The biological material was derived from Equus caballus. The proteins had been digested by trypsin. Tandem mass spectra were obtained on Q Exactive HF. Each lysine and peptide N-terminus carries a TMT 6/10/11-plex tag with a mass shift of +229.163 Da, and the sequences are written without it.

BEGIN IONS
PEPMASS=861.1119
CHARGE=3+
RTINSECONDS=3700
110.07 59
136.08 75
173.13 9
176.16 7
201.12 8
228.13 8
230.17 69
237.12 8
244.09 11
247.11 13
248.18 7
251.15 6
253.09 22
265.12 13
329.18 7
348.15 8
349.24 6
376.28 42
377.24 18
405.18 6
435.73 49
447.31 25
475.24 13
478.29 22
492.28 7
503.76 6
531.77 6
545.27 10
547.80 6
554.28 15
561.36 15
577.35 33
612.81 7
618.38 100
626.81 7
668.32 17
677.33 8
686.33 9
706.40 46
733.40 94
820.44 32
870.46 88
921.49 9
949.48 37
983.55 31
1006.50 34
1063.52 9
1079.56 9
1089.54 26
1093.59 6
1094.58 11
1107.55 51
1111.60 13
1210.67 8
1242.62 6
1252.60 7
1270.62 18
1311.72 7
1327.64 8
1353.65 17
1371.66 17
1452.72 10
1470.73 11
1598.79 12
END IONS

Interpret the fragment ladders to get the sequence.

The neutral mass of the precursor (m/z 861.1119, 3+) is 2580.314 Da.

Reading from the C-terminal end, the y series starts at water plus a proton (19.018):
y1 376.28: +357.26 = K(+229.16)
y2 447.31: +71.03 = A
y3 561.36: +114.05 = N
y4 618.38: +57.02 = G
y5 733.40: +115.02 = D
y6 870.46: +137.06 = H
y7 983.55: +113.09 = L/I
y8 1111.60: +128.05 = Q
y9 1210.67: +99.07 = V
y10 1311.72: +101.05 = T
Remainder from the last y ion to MH+: 1269.60 = a gap (residues unknown)

The b ions, taken from the N-terminus, build up from a proton (1.007):
b1 377.24: +376.23 = F with the terminal +229.16
b2 478.29: +101.05 = T
b3 577.35: +99.06 = V
b4 706.40: +129.05 = E
b5 820.44: +114.04 = N
b6 949.48: +129.04 = E
b7 1006.50: +57.02 = G
b8 1107.55: +101.05 = T
b9 1270.62: +163.07 = Y
b10 1371.66: +101.04 = T
b11 1470.73: +99.07 = V
b12 1598.79: +128.06 = Q

The matching peptide is FTVENEGTYTVQIHDGNAK; 2580.323 Da is its calculated mass. Caveat: nothing in these steps tells L from I.

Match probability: 0.99
Explained peaks: 110.07 = immonium H, 136.08 = immonium Y, 173.13 = TV-CO internal, 201.12 = TV internal, 228.13 = VQ internal, 230.17 = cleaved tag, 237.12 = TY-CO internal, 244.09 = EN internal, 247.11 = TY-H2O internal, 251.15 = IH internal, 253.09 = HD internal, 265.12 = TY internal, 329.18 = TVQ internal, 349.24 = a1, 376.28 = y1, 377.24 = b1, 435.73 = y6++, 447.31 = y2, 478.29 = b2, 492.28 = y7++, 547.80 = y8-NH3++, 561.36 = y3, 577.35 = b3, 618.38 = y4, 706.40 = b4, 733.40 = y5, 820.44 = b5, 870.46 = y6, 921.49 = a6, 949.48 = b6, 983.55 = y7, 1006.50 = b7, 1079.56 = a8, 1089.54 = b8-H2O, 1093.59 = y8-H2O, 1094.58 = y8-NH3, 1107.55 = b8, 1111.60 = y8, 1210.67 = y9, 1242.62 = a9, 1252.60 = b9-H2O, 1270.62 = b9, 1311.72 = y10, 1353.65 = b10-H2O, 1371.66 = b10, 1452.72 = b11-H2O, 1470.73 = b11, 1598.79 = b12